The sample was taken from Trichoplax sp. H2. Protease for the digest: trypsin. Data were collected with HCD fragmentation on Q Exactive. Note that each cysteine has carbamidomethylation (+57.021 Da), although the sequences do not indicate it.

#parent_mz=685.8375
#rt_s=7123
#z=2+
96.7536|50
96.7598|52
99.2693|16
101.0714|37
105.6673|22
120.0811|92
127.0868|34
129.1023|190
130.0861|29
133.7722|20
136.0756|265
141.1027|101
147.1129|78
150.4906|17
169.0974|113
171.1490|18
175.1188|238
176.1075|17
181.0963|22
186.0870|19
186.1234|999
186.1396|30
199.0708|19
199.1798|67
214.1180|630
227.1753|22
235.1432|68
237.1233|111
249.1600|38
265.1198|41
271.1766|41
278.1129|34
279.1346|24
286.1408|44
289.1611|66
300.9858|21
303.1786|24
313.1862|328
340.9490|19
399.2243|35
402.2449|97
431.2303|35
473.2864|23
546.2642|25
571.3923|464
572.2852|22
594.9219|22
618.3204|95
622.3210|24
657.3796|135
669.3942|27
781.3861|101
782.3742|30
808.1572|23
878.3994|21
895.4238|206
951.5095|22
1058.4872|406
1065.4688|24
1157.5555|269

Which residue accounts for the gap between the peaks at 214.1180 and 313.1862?
Delta = 99.0682; match: valine (V) (residue mass 99.0684).

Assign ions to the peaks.
y1 (175.1188), y2 (303.1786), y3 (402.2449), y5 (618.3204), y6 (781.3861), y7 (895.4238), y8 (1058.4872), y9 (1157.5555), b2 (214.1180), b3 (313.1862), y7-NH3 (878.3994), b5-H2O (572.2852), a2 (186.1234), int(YT-CO) (237.1233), int(YT) (265.1198), int(YN) (278.1129), imm. Q (101.0714), imm. Y (136.0756)

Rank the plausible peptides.
NVVYNYTDVQR (confidence 0.99)

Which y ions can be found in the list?
y1, y2, y3, y5, y6, y7, y8 and y9.